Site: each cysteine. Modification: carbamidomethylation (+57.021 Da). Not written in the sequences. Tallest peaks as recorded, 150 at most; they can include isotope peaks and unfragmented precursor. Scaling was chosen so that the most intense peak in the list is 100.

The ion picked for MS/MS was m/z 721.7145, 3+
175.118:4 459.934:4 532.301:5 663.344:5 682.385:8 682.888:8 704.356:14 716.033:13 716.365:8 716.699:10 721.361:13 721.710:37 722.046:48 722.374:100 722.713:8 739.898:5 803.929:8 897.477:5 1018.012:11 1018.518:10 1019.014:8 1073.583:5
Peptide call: KNENAQDAHEAIRPTSILR 0.90
Theoretical neutral mass: 2162.1192 Da
Intensity explained: 53%
Bond coverage: 5 of 18
Source protein: DNA topoisomerase 1 (topA, A0ABM5LW71)
Measured neutral mass: 2162.122 Da
Stretches of unproven order: N2-A5, A8-L18
Peak labels:
175.118  y1
682.385  y12++
682.888  y12++ M+1
716.033  p-NH3+++
716.365  p-NH3+++ M+1
716.699  p-NH3+++ M+2
721.710  p+++
722.046  p+++ M+1
739.898  y13++
803.929  y14++
1018.012  y18++
1018.518  y18++ M+1
1019.014  y18++ M+2

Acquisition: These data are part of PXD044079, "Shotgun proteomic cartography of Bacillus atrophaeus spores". Organism: Bacillus atrophaeus ATCC 9372. Sample details: strain: ATCC 9372; material: spores; extract: SDS-PAGE single band, trypsin digest. Proteins were subjected to digestion with trypsin. Spectra from Q Exactive HF.